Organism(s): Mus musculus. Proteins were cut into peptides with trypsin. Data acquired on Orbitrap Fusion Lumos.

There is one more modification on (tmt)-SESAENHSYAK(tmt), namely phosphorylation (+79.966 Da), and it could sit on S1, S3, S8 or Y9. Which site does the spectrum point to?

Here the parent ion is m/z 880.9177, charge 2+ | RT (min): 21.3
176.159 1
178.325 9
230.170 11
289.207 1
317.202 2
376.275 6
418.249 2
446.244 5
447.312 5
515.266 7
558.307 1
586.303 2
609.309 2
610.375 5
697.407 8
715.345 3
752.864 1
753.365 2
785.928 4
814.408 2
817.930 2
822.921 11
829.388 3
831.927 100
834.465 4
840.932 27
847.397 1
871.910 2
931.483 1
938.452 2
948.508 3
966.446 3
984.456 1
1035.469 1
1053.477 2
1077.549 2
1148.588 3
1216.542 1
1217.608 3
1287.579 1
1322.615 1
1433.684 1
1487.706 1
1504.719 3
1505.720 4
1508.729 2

The ion evidence from b(1) at 317.202 and b(2) at 446.244 matches a modified S3 and not a modification on S1. Placement on S3 fits y(4) at 697.407, y(5) at 834.465 and y(6) at 948.508; placement on S8 does not. The modification must be on S3, not on Y9, to fit y(3) at 610.375, y(4) at 697.407 and y(5) at 834.465. The modification is on S3: (tmt)-SES(ph)AENHSYAK(tmt).

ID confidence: almost certain
What each peak is: 230.170 tag ion, 289.207 a(1), 317.202 b(1), 376.275 y(1), 418.249 a(2), 446.244 b(2), 447.312 y(2), 515.266 b(3)-H3PO4, 586.303 b(4)-H3PO4, 609.309 y(9)-H3PO4++, 610.375 y(3), 697.407 y(4), 715.345 b(5)-H3PO4, 829.388 b(6)-H3PO4, 831.927 precursor-H3PO4++, 834.465 y(5), 871.910 precursor-H2O++, 931.483 y(6)-NH3, 948.508 y(6), 966.446 b(7)-H3PO4, 1053.477 b(8)-H3PO4, 1077.549 y(7), 1148.588 y(8), 1216.542 b(9)-H3PO4, 1217.608 y(9)-H3PO4, 1287.579 b(10)-H3PO4